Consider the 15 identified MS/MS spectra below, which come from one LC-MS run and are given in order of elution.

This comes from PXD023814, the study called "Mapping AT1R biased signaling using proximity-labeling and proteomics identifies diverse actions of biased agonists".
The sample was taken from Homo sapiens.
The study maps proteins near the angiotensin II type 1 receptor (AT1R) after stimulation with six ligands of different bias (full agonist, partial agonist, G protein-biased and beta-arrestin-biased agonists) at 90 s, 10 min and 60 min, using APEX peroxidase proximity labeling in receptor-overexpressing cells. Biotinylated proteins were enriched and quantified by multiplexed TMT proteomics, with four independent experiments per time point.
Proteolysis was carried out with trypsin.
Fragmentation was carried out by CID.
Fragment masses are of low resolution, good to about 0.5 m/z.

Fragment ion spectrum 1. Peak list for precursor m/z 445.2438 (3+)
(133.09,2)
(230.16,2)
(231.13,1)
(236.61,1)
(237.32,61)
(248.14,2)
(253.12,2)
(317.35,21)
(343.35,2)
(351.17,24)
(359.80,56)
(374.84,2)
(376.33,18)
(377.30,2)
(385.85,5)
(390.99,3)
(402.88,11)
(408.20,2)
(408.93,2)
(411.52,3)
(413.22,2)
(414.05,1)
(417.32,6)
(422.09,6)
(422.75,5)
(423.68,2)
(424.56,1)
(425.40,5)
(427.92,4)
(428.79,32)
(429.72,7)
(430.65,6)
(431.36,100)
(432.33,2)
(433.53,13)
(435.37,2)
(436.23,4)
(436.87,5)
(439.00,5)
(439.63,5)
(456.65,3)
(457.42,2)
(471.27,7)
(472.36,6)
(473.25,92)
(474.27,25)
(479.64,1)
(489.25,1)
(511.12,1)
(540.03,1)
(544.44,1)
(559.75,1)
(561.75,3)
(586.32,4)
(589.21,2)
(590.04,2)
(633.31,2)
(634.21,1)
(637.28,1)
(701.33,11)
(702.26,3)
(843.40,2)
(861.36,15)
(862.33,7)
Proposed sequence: [TMT6plex]-IQDDC[Carbamidomethyl]PK[TMT6plex]
Match probability: 99%
Other contenders: n/a
Calculated monoisotopic mass: 1332.7113 Da
Error: -1.3 ppm
Bonds covered: 5 of 6
Measured neutral mass: 1332.710 Da
Peak identities: 376.33 -> y1 | 473.25 -> y2 | 237.32 -> y2²⁺ | 317.35 -> y3²⁺ | 471.27 -> b2 | 586.32 -> b3 | 701.33 -> b4 | 351.17 -> b4²⁺ | 861.36 -> b5 | 431.36 -> b5²⁺ | 377.30 -> y1 isotope | 474.27 -> y2 isotope | 702.26 -> b4 isotope | 862.33 -> b5 isotope

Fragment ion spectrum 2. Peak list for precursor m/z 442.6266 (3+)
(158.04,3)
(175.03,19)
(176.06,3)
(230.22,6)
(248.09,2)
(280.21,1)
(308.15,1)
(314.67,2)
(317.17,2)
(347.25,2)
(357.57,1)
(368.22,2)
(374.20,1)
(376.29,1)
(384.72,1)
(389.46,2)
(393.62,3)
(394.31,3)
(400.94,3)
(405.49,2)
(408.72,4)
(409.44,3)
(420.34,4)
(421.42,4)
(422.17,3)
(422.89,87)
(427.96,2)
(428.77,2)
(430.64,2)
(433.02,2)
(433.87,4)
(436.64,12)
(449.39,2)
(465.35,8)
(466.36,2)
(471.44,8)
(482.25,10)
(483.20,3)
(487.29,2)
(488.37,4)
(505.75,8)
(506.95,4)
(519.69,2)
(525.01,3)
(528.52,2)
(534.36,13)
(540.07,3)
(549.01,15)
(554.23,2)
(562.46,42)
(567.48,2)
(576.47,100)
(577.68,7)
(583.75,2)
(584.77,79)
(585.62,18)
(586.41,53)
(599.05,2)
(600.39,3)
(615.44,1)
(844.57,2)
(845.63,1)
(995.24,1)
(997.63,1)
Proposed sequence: [TMT6plex]-SGLK[TMT6plex]PPLR
Match probability: 99%
Other contenders: n/a
Calculated monoisotopic mass: 1324.8597 Da
Error: -1.3 ppm
Bonds covered: 4 of 7
Measured neutral mass: 1324.858 Da
Peak identities: 175.03 -> y1 | 482.25 -> y4 | 420.34 -> y5²⁺ | 487.29 -> b3 | 422.89 -> b4²⁺ | 471.44 -> b5²⁺ | 576.47 -> b7²⁺ | 158.04 -> y1-NH3 | 368.22 -> y3-NH3 | 465.35 -> y4-NH3 | 436.64 -> parent-H2O³⁺ | 466.36 -> y4-NH3 isotope | 483.20 -> y4 isotope

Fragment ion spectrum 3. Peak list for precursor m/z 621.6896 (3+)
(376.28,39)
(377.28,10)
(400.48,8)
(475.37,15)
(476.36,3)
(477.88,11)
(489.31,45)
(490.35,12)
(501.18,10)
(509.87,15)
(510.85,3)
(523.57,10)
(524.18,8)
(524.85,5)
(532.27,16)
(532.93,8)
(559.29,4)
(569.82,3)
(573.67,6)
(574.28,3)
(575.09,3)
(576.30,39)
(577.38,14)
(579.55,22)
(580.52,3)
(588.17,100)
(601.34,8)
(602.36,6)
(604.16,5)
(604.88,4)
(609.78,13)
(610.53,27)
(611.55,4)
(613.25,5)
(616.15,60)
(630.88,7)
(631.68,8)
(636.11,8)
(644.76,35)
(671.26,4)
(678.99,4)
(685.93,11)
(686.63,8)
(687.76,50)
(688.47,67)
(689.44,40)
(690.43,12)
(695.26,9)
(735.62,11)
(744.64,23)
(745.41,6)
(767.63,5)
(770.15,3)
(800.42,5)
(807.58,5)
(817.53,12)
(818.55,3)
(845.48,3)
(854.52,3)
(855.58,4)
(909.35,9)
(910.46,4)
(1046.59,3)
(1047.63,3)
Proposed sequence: [TMT6plex]-YMLGTNHQLTVK[TMT6plex]
Match probability: 99%
Other contenders: n/a
Calculated monoisotopic mass: 1862.0490 Da
Error: -1.1 ppm
Bonds covered: 7 of 11
Measured neutral mass: 1862.047 Da
Peak identities: 376.28 -> y1 | 475.37 -> y2 | 576.30 -> y3 | 689.44 -> y4 | 817.53 -> y5 | 477.88 -> y6²⁺ | 524.18 -> b2 | 909.35 -> b6 | 1046.59 -> b7 | 523.57 -> b7²⁺ | 588.17 -> b8²⁺ | 644.76 -> b9²⁺ | 695.26 -> b10²⁺ | 744.64 -> b11²⁺ | 685.93 -> b10-H2O²⁺ | 735.62 -> b11-H2O²⁺ or y11²⁺ | 377.28 -> y1 isotope | 476.36 -> y2 isotope | 577.38 -> y3 isotope | 690.43 -> y4 isotope | 818.55 -> y5 isotope | 910.46 -> b6 isotope

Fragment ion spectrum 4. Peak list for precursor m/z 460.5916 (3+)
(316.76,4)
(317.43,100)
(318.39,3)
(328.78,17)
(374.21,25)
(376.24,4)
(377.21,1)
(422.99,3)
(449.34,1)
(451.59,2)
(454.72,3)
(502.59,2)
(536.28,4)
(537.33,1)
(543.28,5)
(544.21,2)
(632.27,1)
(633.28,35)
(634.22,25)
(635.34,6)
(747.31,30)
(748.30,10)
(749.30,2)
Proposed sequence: [TMT6plex]-MIC[Carbamidomethyl]LPC[Carbamidomethyl]K[TMT6plex]
Match probability: 95%
Other contenders: n/a
Calculated monoisotopic mass: 1378.7541 Da
Error: -0.8 ppm
Bonds covered: 3 of 6
Measured neutral mass: 1378.753 Da
Peak identities: 376.24 -> y1 | 536.28 -> y2 | 633.28 -> y3 | 747.31 -> b4 | 317.43 -> y3²⁺ or b3²⁺ | 374.21 -> b4²⁺ or y4²⁺ | 454.72 -> parent-H2O³⁺ | 377.21 -> y1 isotope | 537.33 -> y2 isotope | 748.30 -> b4 isotope

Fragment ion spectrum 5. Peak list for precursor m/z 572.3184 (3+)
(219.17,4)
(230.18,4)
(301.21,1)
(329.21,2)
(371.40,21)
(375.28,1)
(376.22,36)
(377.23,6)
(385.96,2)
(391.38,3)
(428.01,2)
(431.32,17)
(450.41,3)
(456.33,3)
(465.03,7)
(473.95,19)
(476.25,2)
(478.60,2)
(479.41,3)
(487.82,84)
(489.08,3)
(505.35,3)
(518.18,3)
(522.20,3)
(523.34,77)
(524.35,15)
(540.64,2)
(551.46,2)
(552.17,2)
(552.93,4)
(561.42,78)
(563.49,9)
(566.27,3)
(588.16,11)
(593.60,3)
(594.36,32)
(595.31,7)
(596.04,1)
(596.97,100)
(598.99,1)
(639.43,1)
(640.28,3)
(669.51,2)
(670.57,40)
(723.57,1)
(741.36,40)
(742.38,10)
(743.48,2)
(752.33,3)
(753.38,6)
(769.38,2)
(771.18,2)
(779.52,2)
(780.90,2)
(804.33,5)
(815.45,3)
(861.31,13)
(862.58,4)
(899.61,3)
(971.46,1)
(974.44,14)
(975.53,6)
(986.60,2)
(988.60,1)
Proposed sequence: [TMT6plex]-C[Carbamidomethyl]QTGQGIFAFK[TMT6plex]
Match probability: 99%
Other contenders: n/a
Calculated monoisotopic mass: 1713.9278 Da
Error: +3.2 ppm
Bonds covered: 7 of 10
Measured neutral mass: 1713.933 Da
Peak identities: 376.22 -> y1 | 523.34 -> y2 | 594.36 -> y3 | 741.36 -> y4 | 371.40 -> y4²⁺ | 456.33 -> y6²⁺ | 518.18 -> b2 | 804.33 -> b5 | 861.31 -> b6 | 431.32 -> b6²⁺ | 974.44 -> b7 | 487.82 -> b7²⁺ | 561.42 -> b8²⁺ | 596.97 -> b9²⁺ | 670.57 -> b10²⁺ | 505.35 -> y2-H2O | 588.16 -> b9-H2O²⁺ or b9-NH3²⁺ | 377.23 -> y1 isotope | 524.35 -> y2 isotope | 595.31 -> y3 isotope | 742.38 -> y4 isotope | 975.53 -> b7 isotope

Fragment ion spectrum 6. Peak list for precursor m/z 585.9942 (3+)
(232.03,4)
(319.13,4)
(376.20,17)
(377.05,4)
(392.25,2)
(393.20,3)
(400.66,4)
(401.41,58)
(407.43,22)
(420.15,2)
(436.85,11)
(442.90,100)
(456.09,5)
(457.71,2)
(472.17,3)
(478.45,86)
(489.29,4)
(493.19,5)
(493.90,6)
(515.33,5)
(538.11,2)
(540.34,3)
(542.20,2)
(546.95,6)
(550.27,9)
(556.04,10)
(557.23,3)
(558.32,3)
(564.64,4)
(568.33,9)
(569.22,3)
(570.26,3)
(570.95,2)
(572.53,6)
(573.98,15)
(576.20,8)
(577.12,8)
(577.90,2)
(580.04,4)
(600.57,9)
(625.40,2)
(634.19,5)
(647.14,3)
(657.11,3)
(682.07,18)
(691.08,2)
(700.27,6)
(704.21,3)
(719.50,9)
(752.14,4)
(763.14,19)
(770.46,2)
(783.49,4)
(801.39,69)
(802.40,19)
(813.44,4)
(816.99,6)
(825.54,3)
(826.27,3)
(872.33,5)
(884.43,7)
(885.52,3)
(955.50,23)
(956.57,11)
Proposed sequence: [TMT6plex]-AVWGGLAAPGASLGSGR
Match probability: 99%
Other contenders: n/a
Calculated monoisotopic mass: 1754.9631 Da
Error: -1.3 ppm
Bonds covered: 10 of 16
Measured neutral mass: 1754.961 Da
Peak identities: 232.03 -> y2 | 319.13 -> y3 | 376.20 -> y4 | 489.29 -> y5 | 576.20 -> y6 | 704.21 -> y8 | 801.39 -> y9 | 401.41 -> y9²⁺ | 872.33 -> y10 | 436.85 -> y10²⁺ | 700.27 -> b5 | 813.44 -> b6 | 407.43 -> b6²⁺ | 884.43 -> b7 | 442.90 -> b7²⁺ | 955.50 -> b8 | 478.45 -> b8²⁺ | 763.14 -> b15²⁺ | 568.33 -> b3-H2O | 682.07 -> b13-H2O²⁺ | 719.50 -> b14²⁺ or y16-H2O²⁺ | 377.05 -> y4 isotope | 569.22 -> b3-H2O isotope | 802.40 -> y9 isotope | 885.52 -> b7 isotope | 956.57 -> b8 isotope

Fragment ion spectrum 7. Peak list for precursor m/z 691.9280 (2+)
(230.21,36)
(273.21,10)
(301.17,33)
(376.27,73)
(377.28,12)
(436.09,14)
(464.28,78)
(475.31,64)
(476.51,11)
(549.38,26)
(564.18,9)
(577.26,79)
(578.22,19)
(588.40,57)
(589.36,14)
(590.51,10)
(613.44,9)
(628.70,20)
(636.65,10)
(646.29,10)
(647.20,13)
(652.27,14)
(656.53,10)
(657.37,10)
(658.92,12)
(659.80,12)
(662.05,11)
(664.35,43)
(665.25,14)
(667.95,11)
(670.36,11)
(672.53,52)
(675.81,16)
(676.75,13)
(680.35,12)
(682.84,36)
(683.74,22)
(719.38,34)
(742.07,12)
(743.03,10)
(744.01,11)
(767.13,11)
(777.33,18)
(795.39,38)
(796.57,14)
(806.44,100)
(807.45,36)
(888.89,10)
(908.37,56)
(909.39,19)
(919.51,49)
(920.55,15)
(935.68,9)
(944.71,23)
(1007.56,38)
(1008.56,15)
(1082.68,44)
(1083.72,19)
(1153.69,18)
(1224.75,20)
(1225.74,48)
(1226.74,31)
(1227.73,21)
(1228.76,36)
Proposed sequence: [TMT6plex]-AYISMIVK[TMT6plex]
Match probability: 99%
Other contenders: n/a
Calculated monoisotopic mass: 1381.8409 Da
Error: +0.4 ppm
Bonds covered: 7 of 7
Measured neutral mass: 1381.841 Da
Peak identities: 376.27 -> y1 | 475.31 -> y2 | 588.40 -> y3 | 719.38 -> y4 | 806.44 -> y5 | 919.51 -> y6 | 1082.68 -> y7 | 301.17 -> b1 | 464.28 -> b2 | 577.26 -> b3 | 664.35 -> b4 | 795.39 -> b5 | 908.37 -> b6 | 1007.56 -> b7 | 646.29 -> b4-H2O | 777.33 -> b5-H2O | 273.21 -> a1 | 549.38 -> a3 | 682.84 -> parent-H2O²⁺ | 377.28 -> y1 isotope | 476.51 -> y2 isotope | 578.22 -> b3 isotope | 589.36 -> y3 isotope | 665.25 -> b4 isotope | 796.57 -> b5 isotope | 807.45 -> y5 isotope | 909.39 -> b6 isotope | 920.55 -> y6 isotope | 1008.56 -> b7 isotope | 1083.72 -> y7 isotope

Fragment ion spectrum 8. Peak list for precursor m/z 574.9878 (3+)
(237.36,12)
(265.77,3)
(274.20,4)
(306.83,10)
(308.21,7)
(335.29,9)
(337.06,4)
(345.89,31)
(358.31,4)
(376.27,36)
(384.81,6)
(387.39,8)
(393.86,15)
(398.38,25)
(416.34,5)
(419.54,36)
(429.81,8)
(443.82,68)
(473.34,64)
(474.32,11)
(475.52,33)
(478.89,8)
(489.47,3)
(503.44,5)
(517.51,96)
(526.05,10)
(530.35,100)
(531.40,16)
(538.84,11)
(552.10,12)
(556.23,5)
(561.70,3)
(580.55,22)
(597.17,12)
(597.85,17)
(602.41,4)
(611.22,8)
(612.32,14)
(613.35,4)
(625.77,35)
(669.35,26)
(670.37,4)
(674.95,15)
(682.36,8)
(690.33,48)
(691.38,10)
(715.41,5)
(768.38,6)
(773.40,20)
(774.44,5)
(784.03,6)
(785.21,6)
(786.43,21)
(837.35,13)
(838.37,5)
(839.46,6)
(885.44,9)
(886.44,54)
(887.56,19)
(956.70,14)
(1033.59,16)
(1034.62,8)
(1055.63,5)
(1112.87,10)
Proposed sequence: [TMT6plex]-INVGC[Carbamidomethyl]IFC[Carbamidomethyl]GPK[TMT6plex]
Match probability: 99%
Other contenders: n/a
Calculated monoisotopic mass: 1721.9363 Da
Error: +3.1 ppm
Bonds covered: 6 of 10
Measured neutral mass: 1721.942 Da
Peak identities: 376.27 -> y1 | 473.34 -> y2 | 237.36 -> y2²⁺ | 530.35 -> y3 | 265.77 -> y3²⁺ | 690.33 -> y4 | 345.89 -> y4²⁺ | 837.35 -> y5 | 419.54 -> y5²⁺ | 475.52 -> y6²⁺ | 773.40 -> b5 | 387.39 -> b5²⁺ | 886.44 -> b6 | 443.82 -> b6²⁺ | 1033.59 -> b7 | 517.51 -> b7²⁺ | 597.17 -> b8²⁺ | 625.77 -> b9²⁺ | 358.31 -> y1-H2O | 474.32 -> y2 isotope | 531.40 -> y3 isotope | 691.38 -> y4 isotope | 774.44 -> b5 isotope | 838.37 -> y5 isotope | 887.56 -> b6 isotope | 1034.62 -> b7 isotope

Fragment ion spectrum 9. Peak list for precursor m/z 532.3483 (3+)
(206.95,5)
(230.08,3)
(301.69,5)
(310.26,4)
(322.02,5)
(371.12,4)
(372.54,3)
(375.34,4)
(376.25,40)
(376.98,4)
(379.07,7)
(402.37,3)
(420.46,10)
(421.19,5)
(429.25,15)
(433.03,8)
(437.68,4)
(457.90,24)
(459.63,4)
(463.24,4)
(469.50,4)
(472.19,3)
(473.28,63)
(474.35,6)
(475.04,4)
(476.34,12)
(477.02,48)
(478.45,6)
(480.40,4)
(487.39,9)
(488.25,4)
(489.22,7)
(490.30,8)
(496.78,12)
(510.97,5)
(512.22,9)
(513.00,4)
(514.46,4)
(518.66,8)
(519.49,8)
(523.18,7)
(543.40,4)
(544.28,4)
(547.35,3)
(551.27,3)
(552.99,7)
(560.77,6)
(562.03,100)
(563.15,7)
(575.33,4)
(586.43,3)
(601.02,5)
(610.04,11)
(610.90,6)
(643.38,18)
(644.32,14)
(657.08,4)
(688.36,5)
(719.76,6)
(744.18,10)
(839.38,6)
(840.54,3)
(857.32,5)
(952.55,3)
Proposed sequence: [TMT6plex]-SNIVPVLLGPK[TMT6plex]
Match probability: 95%
Other contenders: n/a
Calculated monoisotopic mass: 1594.0224 Da
Error: +0.4 ppm
Bonds covered: 4 of 10
Measured neutral mass: 1594.023 Da
Peak identities: 376.25 -> y1 | 473.28 -> y2 | 544.28 -> b3 | 420.46 -> b6²⁺ | 562.03 -> b9²⁺ | 512.22 -> y3-H2O | 477.02 -> y7²⁺ or b7²⁺ | 643.38 -> y4 or b4 | 474.35 -> y2 isotope

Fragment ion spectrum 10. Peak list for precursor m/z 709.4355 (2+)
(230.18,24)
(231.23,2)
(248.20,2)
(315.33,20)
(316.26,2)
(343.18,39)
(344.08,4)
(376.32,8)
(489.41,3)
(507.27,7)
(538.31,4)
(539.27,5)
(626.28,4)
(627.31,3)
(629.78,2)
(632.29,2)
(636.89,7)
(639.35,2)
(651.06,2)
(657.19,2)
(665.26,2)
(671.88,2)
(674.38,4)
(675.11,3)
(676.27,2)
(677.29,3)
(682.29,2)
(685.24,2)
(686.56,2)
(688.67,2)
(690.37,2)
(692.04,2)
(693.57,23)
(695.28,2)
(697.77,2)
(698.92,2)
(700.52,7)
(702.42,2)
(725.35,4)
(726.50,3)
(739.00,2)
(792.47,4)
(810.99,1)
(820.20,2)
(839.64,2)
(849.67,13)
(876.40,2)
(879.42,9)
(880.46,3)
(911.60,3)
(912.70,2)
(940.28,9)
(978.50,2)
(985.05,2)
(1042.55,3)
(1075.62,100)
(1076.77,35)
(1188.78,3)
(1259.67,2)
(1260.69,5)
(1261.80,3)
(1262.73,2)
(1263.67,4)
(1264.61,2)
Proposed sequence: [TMT6plex]-IPVSVWMK[TMT6plex]
Match probability: 99%
Other contenders: n/a
Calculated monoisotopic mass: 1416.8569 Da
Error: -0.3 ppm
Bonds covered: 6 of 7
Measured neutral mass: 1416.856 Da
Peak identities: 376.32 -> y1 | 507.27 -> y2 | 693.57 -> y3 | 792.47 -> y4 | 879.42 -> y5 | 1075.62 -> y7 | 538.31 -> y7²⁺ | 343.18 -> b1 | 539.27 -> b3 | 626.28 -> b4 | 725.35 -> b5 | 911.60 -> b6 | 1042.55 -> b7 | 315.33 -> a1 | 700.52 -> parent-H2O²⁺ | 880.46 -> y5 isotope | 912.70 -> b6 isotope | 1076.77 -> y7 isotope

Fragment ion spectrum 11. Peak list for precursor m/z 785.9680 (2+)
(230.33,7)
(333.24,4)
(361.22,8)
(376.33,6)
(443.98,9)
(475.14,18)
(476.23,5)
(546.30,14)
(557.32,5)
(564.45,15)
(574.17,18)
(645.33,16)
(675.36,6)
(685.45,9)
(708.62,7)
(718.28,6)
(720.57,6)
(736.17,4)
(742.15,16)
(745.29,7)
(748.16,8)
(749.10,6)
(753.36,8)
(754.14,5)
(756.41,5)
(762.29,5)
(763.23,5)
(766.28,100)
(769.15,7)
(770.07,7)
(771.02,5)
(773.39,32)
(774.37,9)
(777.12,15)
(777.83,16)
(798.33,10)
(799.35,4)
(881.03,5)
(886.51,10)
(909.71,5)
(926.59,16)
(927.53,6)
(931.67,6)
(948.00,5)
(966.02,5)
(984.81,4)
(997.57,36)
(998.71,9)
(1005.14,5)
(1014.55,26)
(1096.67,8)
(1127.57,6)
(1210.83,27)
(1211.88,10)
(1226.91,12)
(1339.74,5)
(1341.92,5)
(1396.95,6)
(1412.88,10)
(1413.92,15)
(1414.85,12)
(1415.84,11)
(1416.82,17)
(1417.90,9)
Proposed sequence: [TMT6plex]-MNVAQLQLVLGR
Match probability: 99%
Other contenders: n/a
Calculated monoisotopic mass: 1569.9228 Da
Error: -0.8 ppm
Bonds covered: 11 of 11
Measured neutral mass: 1569.921 Da
Peak identities: 685.45 -> y6 | 798.33 -> y7 | 926.59 -> y8 | 997.57 -> y9 | 1096.67 -> y10 | 1210.83 -> y11 | 361.22 -> b1 | 475.14 -> b2 | 574.17 -> b3 | 645.33 -> b4 | 773.39 -> b5 | 886.51 -> b6 | 1014.55 -> b7 | 1127.57 -> b8 | 1226.91 -> b9 | 1339.74 -> b10 | 1396.95 -> b11 | 756.41 -> b5-NH3 | 333.24 -> a1 | 546.30 -> a3 | 745.29 -> a5 | 777.12 -> parent-H2O²⁺ | 777.83 -> parent-NH3²⁺ | 476.23 -> b2 isotope | 774.37 -> b5 isotope | 799.35 -> y7 isotope | 927.53 -> y8 isotope | 998.71 -> y9 isotope | 1211.88 -> y11 isotope

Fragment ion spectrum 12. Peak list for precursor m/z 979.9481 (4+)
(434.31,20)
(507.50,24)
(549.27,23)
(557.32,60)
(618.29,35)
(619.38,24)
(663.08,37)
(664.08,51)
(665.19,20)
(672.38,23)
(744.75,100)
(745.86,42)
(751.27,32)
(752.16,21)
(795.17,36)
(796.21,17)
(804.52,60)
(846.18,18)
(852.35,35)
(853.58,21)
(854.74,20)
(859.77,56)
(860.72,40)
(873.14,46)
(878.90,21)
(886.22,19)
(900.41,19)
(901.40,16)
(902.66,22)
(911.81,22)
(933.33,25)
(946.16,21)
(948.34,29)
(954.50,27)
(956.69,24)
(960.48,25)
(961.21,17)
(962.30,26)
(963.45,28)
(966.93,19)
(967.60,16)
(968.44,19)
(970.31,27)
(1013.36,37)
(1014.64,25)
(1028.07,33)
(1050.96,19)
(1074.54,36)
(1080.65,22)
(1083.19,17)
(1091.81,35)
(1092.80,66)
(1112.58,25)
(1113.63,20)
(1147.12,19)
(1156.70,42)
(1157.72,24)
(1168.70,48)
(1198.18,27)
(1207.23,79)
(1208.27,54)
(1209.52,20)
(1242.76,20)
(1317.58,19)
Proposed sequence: [TMT6plex]-MQEPGQIVETYTEEDPEGAMSVVSVETSDDGTTR
Match probability: 90%
Other contenders: n/a
Calculated monoisotopic mass: 3915.7717 Da
Error: -2.1 ppm
Bonds covered: 10 of 33
Measured neutral mass: 3915.763 Da
Peak identities: 434.31 -> y4 | 549.27 -> y5 | 664.08 -> y6 | 751.27 -> y7 | 852.35 -> y8 | 1091.81 -> y21²⁺ | 618.29 -> b3 | 900.41 -> b6 | 1013.36 -> b7 | 1112.58 -> b8 | 1147.12 -> y22-H2O²⁺ | 665.19 -> y6 isotope | 1113.63 -> b8 isotope

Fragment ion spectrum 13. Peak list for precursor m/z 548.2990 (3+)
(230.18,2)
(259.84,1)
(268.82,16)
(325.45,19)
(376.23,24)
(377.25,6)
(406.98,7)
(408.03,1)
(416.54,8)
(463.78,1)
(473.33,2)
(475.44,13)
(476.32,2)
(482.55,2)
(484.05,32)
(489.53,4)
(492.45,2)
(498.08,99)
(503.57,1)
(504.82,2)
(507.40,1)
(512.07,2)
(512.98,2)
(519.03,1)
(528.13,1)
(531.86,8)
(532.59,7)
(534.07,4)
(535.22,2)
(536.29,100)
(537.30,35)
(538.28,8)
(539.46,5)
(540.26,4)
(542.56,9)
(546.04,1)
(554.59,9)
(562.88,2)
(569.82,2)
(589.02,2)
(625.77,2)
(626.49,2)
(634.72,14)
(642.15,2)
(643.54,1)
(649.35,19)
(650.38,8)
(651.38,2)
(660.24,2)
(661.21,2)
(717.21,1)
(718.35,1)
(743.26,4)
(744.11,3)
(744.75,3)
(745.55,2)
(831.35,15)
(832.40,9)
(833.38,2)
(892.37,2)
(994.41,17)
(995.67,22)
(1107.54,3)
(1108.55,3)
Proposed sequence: [TMT6plex]-WPFGNYLC[Carbamidomethyl]K[TMT6plex]
Match probability: 99%
Other contenders: n/a
Calculated monoisotopic mass: 1641.8743 Da
Error: +0.5 ppm
Bonds covered: 5 of 8
Measured neutral mass: 1641.875 Da
Peak identities: 376.23 -> y1 | 536.29 -> y2 | 268.82 -> y2²⁺ | 649.35 -> y3 | 325.45 -> y3²⁺ | 492.45 -> y6²⁺ | 660.24 -> b3 | 831.35 -> b5 | 416.54 -> b5²⁺ | 994.41 -> b6 | 498.08 -> b6²⁺ | 1107.54 -> b7 | 554.59 -> b7²⁺ | 634.72 -> b8²⁺ | 542.56 -> parent-H2O³⁺ | 377.25 -> y1 isotope | 537.30 -> y2 isotope | 650.38 -> y3 isotope | 832.40 -> b5 isotope

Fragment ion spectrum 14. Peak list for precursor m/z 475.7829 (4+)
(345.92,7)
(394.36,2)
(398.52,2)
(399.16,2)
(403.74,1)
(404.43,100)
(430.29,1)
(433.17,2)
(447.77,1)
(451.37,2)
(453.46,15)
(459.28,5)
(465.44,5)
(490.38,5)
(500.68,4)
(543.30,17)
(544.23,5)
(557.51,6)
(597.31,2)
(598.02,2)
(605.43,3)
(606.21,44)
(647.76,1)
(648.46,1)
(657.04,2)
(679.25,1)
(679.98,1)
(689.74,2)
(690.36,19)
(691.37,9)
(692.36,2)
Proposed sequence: [TMT6plex]-SLIFPNFEPLHK[TMT6plex]
Match probability: 90%
Other contenders: n/a
Calculated monoisotopic mass: 1899.1024 Da
Error: +0.0 ppm
Bonds covered: 3 of 11
Measured neutral mass: 1899.102 Da
Peak identities: 557.51 -> y7²⁺ | 606.21 -> y8²⁺ | 404.43 -> y8³⁺ | 453.46 -> y9³⁺ | 543.30 -> b3 | 690.36 -> b4 | 544.23 -> b3 isotope | 691.37 -> b4 isotope

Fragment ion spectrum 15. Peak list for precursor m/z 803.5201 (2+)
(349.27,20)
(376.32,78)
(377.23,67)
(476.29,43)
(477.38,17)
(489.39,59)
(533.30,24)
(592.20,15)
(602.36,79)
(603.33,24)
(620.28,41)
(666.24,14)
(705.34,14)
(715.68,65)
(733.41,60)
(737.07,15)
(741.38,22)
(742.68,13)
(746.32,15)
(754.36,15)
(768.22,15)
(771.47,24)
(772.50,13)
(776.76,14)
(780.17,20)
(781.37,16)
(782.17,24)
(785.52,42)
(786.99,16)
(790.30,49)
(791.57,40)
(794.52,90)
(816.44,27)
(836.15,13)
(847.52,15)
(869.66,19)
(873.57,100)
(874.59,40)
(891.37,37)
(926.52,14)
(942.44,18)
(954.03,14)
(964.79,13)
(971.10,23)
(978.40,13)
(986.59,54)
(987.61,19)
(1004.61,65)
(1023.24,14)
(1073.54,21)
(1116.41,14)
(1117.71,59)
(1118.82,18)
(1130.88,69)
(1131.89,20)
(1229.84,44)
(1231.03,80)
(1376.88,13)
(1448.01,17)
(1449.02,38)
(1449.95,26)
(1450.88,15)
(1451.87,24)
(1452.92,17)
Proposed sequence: [TMT6plex]-FVGSLGTIIIK[TMT6plex]
Match probability: 99%
Other contenders: n/a
Calculated monoisotopic mass: 1605.0271 Da
Error: -0.9 ppm
Bonds covered: 10 of 10
Measured neutral mass: 1605.026 Da
Peak identities: 376.32 -> y1 | 489.39 -> y2 | 602.36 -> y3 | 715.68 -> y4 | 816.44 -> y5 | 873.57 -> y6 | 986.59 -> y7 | 1073.54 -> y8 | 1130.88 -> y9 | 1229.84 -> y10 | 476.29 -> b2 | 533.30 -> b3 | 620.28 -> b4 | 733.41 -> b5 | 790.30 -> b6 | 891.37 -> b7 | 1004.61 -> b8 | 1117.71 -> b9 | 349.27 -> a1 | 794.52 -> parent-H2O²⁺ | 477.38 -> b2 isotope | 603.33 -> y3 isotope | 874.59 -> y6 isotope | 987.61 -> y7 isotope | 1118.82 -> b9 isotope | 1131.89 -> y9 isotope